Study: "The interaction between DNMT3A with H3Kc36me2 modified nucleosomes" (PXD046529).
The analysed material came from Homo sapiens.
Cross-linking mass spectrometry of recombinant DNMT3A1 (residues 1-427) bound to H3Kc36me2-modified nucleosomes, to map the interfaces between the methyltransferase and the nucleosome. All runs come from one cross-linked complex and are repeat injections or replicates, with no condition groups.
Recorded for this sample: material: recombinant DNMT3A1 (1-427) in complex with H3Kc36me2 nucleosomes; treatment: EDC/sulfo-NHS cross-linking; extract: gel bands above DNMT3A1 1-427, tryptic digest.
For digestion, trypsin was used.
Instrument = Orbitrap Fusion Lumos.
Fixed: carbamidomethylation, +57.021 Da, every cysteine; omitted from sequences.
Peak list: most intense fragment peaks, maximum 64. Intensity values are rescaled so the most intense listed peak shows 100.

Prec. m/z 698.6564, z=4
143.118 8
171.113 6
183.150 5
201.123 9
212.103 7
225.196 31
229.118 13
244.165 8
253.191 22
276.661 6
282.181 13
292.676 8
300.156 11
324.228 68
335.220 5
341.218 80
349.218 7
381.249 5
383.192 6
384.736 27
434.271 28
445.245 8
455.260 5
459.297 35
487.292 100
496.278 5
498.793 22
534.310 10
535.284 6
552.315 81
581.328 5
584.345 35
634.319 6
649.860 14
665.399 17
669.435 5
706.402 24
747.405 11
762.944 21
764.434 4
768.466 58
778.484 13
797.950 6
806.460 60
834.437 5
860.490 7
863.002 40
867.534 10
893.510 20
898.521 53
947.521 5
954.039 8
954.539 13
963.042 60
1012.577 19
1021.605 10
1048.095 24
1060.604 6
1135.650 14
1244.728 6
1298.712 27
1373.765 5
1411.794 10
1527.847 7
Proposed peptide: (+26)-LIAYPIAVEALSLIYNKDLLPNPPK
Reliability: fairly confident
Modified residues: an acetaldehyde adduct on the N-terminus
Intensity explained: 84%
Backbone bonds with an ion: 22 of 24
Taxon: Escherichia coli
Neutral mass: 2790.596 Da
Identified fragments:
143.118 8 unknown
171.113 6 y3(2+)
183.150 5 unknown
201.123 9 LS internal
212.103 7 PN internal
225.196 31 a2
229.118 13 VE internal
244.165 8 y2
253.191 22 b2
276.661 6 y5(2+)
282.181 13 PIA internal
292.676 8 unknown
300.156 11 AVE internal
324.228 68 b3
335.220 5 unknown
341.218 80 y3
349.218 7 unknown
381.249 5 PIAV internal
383.192 6 unknown
384.736 27 unknown
434.271 28 unknown
445.245 8 IAYP internal
455.260 5 y4
459.297 35 a4
487.292 100 b4
496.278 5 unknown
498.793 22 unknown
534.310 10 unknown
535.284 6 y5-NH3
552.315 81 y5
581.328 5 PIAVEA internal
584.345 35 b5
634.319 6 unknown
649.860 14 y11(2+)
665.399 17 y6
669.435 5 unknown
706.402 24 y12(2+)
747.405 11 unknown
762.944 21 y13(2+)
764.434 4 unknown
768.466 58 b7
778.484 13 y7
797.950 6 y14-NH3(2+)
806.460 60 y14(2+)
834.437 5 unknown
860.490 7 unknown
863.002 40 y15(2+)
867.534 10 b8
893.510 20 y8
898.521 53 y16(2+)
947.521 5 unknown
954.039 8 y17-H2O(2+)
954.539 13 y17-H2O(2+) M+1
963.042 60 y17(2+)
1012.577 19 y18(2+)
1021.605 10 y9
1048.095 24 y19(2+)
1060.604 6 unknown
1135.650 14 y10
1244.728 6 unknown
1298.712 27 y11
1373.765 5 unknown
1411.794 10 y12
1527.847 7 unknown